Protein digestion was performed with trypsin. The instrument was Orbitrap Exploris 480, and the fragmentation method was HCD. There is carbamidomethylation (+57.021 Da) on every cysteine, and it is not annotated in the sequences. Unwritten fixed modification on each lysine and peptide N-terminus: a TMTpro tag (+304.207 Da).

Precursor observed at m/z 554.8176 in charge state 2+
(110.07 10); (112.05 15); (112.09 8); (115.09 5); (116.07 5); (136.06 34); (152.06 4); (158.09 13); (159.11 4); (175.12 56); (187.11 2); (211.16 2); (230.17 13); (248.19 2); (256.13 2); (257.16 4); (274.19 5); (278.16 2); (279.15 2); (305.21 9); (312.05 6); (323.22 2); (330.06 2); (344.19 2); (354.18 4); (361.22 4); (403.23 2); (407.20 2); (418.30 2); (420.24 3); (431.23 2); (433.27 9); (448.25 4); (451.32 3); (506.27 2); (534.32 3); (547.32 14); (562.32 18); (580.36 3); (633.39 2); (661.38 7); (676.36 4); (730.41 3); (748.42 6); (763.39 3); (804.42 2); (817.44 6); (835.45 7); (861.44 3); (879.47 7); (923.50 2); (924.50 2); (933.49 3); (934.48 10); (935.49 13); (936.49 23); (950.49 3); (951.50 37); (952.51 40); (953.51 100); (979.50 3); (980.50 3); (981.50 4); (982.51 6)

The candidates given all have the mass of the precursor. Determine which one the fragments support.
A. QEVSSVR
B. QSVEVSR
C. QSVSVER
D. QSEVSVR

QEVSSVR, listed as A.

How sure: secure
Matched peaks: 112.09 imm(R-NH3), 158.09 y1-NH3+, 175.12 y1+, 257.16 y2-NH3+, 274.19 y2+, 305.21 intact tag, 344.19 y3-NH3+, 361.22 y3+, 431.23 y4-NH3+, 433.27 b1+, 448.25 y4+, 534.32 a2+, 547.32 y5+, 562.32 b2+, 633.39 a3+, 661.38 b3+, 676.36 y6+, 730.41 b4-H2O+, 748.42 b4+, 817.44 b5-H2O+, 835.45 b5+